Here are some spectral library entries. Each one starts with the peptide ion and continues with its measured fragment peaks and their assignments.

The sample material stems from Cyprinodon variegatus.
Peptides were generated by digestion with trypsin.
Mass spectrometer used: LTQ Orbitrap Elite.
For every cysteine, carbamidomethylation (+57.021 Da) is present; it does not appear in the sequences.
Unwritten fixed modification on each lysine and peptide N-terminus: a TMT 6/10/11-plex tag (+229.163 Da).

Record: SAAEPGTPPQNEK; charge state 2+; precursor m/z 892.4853
161.801	5	?
161.808	4	?
164.123	4	?
173.150	5	?
181.961	7	?
186.154	7	?
191.715	4	?
198.457	4	?
199.746	5	?
200.452	5	?
207.732	5	?
209.141	4	?
212.360	5	?
219.341	7	?
223.834	6	?
230.170	82	cleaved tag
238.119	5	PGT-H2O internal
251.248	73	?
253.242	78	?
255.248	100	?
255.261	49	?
255.502	5	?
256.129	6	PGT internal
256.772	4	?
261.269	23	?
261.445	4	?
265.806	5	?
265.996	5	?
271.683	5	?
274.156	4	?
289.208	10	a1+
317.203	25	b1+
323.172	8	PPQ internal
323.859	6	?
330.271	5	?
360.245	14	a2+
376.277	20	y1+
388.240	38	b2+
399.462	5	?
420.626	7	?
422.741	5	?
425.958	7	?
429.089	52	?
431.281	20	a3+
444.548	54	?
445.146	7	?
445.807	9	?
459.277	55	b3+
462.559	5	?
469.205	7	PQNE internal
471.269	16	y6++
489.152	6	?
492.989	7	?
518.607	6	?
538.265	6	?
538.727	6	?
539.565	8	?
560.325	42	a4+
566.256	11	PPQNE internal
578.302	6	?
584.269	9	?
588.320	91	b4+
592.259	6	?
593.568	5	?
595.457	8	?
606.860	7	?
611.700	6	?
611.848	6	?
615.736	7	?
619.357	23	y3+
655.848	6	?
693.875	6	?
721.762	7	?
731.576	9	?
742.394	17	b6+
748.865	9	?
757.892	7	?
786.406	25	?
799.410	10	?
802.915	8	?
815.445	21	a7+
816.149	8	?
843.438	17	b7+
844.471	29	y5+
863.953	8	?
883.402	7	?
941.525	99	y6+
974.686	8	?
1042.552	8	?
1148.952	8	?
1196.641	15	y9+
1205.346	9	?
1292.919	9	?
1317.260	8	?
1564.449	9	?
1584.446	12	?
1624.057	10	?
1779.189	11	?
Confidence in the match: 0.99

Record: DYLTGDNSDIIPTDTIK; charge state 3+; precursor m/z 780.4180
107.070	4	?
111.044	7	?
113.060	4	?
125.060	4	?
133.086	100	?
155.070	17	?
171.113	9	PT-CO internal
173.081	15	?
175.097	4	?
177.112	19	?
185.057	2	?
197.382	3	?
199.108	6	PT internal
201.720	2	?
202.082	4	NS internal
214.914	2	?
217.108	7	?
219.253	2	?
221.130	2	?
230.078	3	DN internal
230.171	16	cleaved tag
247.718	2	?
251.248	18	?
253.234	23	?
255.249	30	?
255.261	21	?
257.256	6	?
257.268	9	?
260.720	2	?
261.269	5	?
296.125	3	PTD-H2O internal
299.101	3	?
314.135	9	PTD internal
345.198	17	b1+
352.696	8	?
357.411	2	?
376.276	32	y1+
380.681	3	?
388.405	2	?
394.741	3	y5-H2O++
396.238	2	?
397.097	3	?
397.173	5	?
399.443	3	?
409.987	2	?
415.184	5	PTDT internal
416.856	2	?
480.268	9	a2+
482.261	3	?
489.360	8	y2+
497.858	2	?
502.848	3	?
508.262	26	b2+
520.681	3	?
530.749	3	?
572.397	10	y3-H2O+
590.408	17	y3+
621.345	54	b3+
633.423	3	?
687.425	12	y4-H2O+
705.435	8	y4+
722.393	22	b4+
748.143	3	?
750.734	3	?
788.472	10	y5-H2O+
806.482	17	y5+
809.194	3	?
856.076	3	?
856.157	3	?
885.529	16	y6-H2O+
887.852	3	?
894.441	35	b6+
903.534	37	y6+
903.963	3	?
927.376	3	?
930.572	3	?
993.371	5	?
1008.479	6	b7+
1076.123	3	?
1077.498	5	b8-H2O+
1095.499	4	?
1118.482	5	?
1138.547	4	?
1174.260	4	?
1192.517	8	?
1193.147	3	?
1210.540	82	b9+
1278.616	4	?
1300.747	4	?
1323.608	4	?
1324.630	6	?
1359.922	4	?
1360.800	3	?
1378.955	4	?
1436.702	17	b11+
1471.705	4	?
1550.050	4	?
1700.891	4	y14-H2O+
1971.036	5	?
1978.432	5	?
Confidence in the match: 0.99